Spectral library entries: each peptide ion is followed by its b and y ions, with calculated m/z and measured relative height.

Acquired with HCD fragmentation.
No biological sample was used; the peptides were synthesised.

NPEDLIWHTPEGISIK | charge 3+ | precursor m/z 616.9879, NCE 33
147.113 44 y_1
212.103 18 b_2
260.197 11 y_2
341.146 6 b_3
347.229 22 y_3
372.219 11 y_7²⁺
456.173 7 b_4
460.313 3 y_4
491.272 16 y_9²⁺
517.334 14 y_5
569.257 6 b_5
584.311 16 y_10²⁺
640.854 8 y_11²⁺
646.377 8 y_6
697.396 6 y_12²⁺
743.430 100 y_7
754.909 7 y_13²⁺
819.430 8 y_14²⁺
844.477 44 y_8
981.536 23 y_9
1167.616 12 y_10

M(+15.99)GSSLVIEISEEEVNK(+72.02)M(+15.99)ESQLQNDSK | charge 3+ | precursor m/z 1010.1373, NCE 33
147.113 61 y_1
205.064 33 b_2
234.145 57 y_2
349.172 38 y_3
463.215 40 y_4
591.273 77 y_5
591.281 77 b_6
704.357 100 y_6
704.365 100 b_7
833.407 72 b_8
919.448 79 y_8
946.491 67 b_9
1048.491 93 y_9
1195.526 48 y_10
1509.685 76 y_12

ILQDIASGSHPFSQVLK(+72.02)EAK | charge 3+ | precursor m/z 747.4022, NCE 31
147.113 34 y_1
218.150 30 y_2
227.175 71 b_2
274.158 4 y_4²⁺
347.193 18 y_3
355.234 13 b_3
470.261 26 b_4
547.309 18 y_4
561.314 10 y_9²⁺
583.345 1 b_5
609.840 11 y_10²⁺
660.393 16 y_5
677.344 10 b_13²⁺
678.370 35 y_11²⁺
741.373 1 b_14²⁺
750.396 14 y_13²⁺
759.461 14 y_6
793.912 62 y_14²⁺
829.431 86 y_15²⁺
847.449 2 b_16²⁺
885.973 36 y_16²⁺
943.486 100 y_17²⁺
947.507 2 b_17²⁺
974.552 14 y_8
1007.516 37 y_18²⁺
1064.058 14 y_19²⁺
1119.579 2 b_11
1121.620 13 y_9
1218.673 51 y_10
1499.785 2 y_13
1586.817 1 y_14